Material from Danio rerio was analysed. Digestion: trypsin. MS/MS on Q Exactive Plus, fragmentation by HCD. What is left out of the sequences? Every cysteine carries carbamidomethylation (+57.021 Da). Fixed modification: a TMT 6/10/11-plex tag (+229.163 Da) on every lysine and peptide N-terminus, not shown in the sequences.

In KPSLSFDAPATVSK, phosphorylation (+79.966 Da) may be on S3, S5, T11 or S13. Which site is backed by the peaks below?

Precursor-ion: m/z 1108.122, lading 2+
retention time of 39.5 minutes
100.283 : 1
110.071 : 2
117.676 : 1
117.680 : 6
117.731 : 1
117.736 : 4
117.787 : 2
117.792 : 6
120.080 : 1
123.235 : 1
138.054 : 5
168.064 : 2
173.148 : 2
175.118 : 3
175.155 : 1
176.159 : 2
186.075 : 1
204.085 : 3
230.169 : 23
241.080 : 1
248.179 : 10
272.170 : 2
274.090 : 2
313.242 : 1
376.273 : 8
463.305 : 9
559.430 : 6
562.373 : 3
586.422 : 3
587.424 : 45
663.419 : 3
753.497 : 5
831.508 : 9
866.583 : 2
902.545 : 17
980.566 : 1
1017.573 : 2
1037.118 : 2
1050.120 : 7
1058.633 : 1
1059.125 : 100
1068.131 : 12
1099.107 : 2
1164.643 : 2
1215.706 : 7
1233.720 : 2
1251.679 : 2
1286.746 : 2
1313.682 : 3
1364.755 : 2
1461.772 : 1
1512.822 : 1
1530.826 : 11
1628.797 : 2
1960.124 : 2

The location is S3: KPS(ph)LSFDAPATVSK. S3, not S5, is consistent with y10 at 1251.679 and y11 at 1364.755. y4 at 663.419, y6 at 831.508 and y7 at 902.545 can be matched with the modification on S3, but not with it on T11. With the modification on S3 there is a fit to y2 at 463.305, y6 at 831.508 and y7 at 902.545; with it on S13 there is not.

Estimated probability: 0.99
Marked peaks:
| m/z | ion |
|---|---|
| 1059.125 | precursor-H3PO4++ |
| 587.424 | b1 |
| 230.169 | tag ion |
| 902.545 | y7 |
| 1530.826 | y13-H3PO4 |
| 831.508 | y6 |
| 463.305 | y2 |
| 376.273 | y1 |
| 1215.706 | b7-H3PO4 |
| 559.430 | a1 |
| 753.497 | b3-H3PO4 |
| 663.419 | y4 |
| 1313.682 | b7 |
| 562.373 | y3 |
| 1286.746 | b8-H3PO4 |
| 866.583 | b4-H3PO4 |
| 1099.107 | precursor-H2O++ |
| 1017.573 | y8 |
| 1251.679 | y10 |
| 1364.755 | y11 |
| 1164.643 | y9 |
| 1628.797 | y13 |
| 120.080 | F immonium |